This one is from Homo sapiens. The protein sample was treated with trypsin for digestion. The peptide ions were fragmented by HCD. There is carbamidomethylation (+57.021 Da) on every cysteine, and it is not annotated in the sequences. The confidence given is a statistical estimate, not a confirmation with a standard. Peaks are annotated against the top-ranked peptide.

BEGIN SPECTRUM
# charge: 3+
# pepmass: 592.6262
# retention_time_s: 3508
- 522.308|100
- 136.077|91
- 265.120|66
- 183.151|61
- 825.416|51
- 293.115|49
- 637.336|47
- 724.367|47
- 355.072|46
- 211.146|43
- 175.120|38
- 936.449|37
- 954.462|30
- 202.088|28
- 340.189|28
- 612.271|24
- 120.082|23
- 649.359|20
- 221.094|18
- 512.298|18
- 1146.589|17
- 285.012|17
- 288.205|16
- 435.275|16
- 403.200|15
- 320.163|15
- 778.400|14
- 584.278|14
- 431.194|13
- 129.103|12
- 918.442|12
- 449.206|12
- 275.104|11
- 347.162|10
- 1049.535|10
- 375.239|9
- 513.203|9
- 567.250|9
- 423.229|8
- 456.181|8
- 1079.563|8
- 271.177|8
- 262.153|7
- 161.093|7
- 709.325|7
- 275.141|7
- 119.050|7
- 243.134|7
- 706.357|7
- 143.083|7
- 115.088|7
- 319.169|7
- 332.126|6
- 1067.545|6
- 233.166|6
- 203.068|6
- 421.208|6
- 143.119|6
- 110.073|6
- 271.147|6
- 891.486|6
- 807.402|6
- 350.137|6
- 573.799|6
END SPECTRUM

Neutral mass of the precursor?
1774.857 Da, from (m/z − 1.00728) × 3.

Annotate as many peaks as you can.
{"F immonium": 120.082, "Y immonium": 136.077, "y1": 175.120, "internal PL-CO": 183.151, "internal SD": 203.068, "internal PL": 211.146, "internal YG": 221.094, "internal LQ(+0.98)": 243.134, "a2": 265.120, "y2-NH3": 271.177, "b2-H2O": 275.104, "y2": 288.205, "b2": 293.115, "y5²⁺": 319.169, "internal YGV": 320.163, "internal EYG-H2O": 332.126, "internal PLQ(+0.98)": 340.189, "internal EYG": 350.137, "y3": 435.275, "internal EYGV": 449.206, "b3": 456.181, "b4": 513.203, "y4": 522.308, "y10-H2O²⁺": 573.799, "a5": 584.278, "b5": 612.271, "y5": 637.336, "y6-H2O": 706.357, "b6": 709.325, "y6": 724.367, "y7-H2O": 807.402, "y7": 825.416, "y8-H2O": 936.449, "y8": 954.462, "y9-H2O": 1049.535, "y9": 1067.545, "y10-H2O": 1146.589}

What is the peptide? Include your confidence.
{"YEYGVPLQ(+0.98)TSDSFLR": "near certain"}

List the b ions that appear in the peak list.
b2, b3, b4, b5 and b6.

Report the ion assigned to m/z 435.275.
The peak at m/z 435.275 is assigned to y3, which represents the last 3 residues (FLR), charge 1+.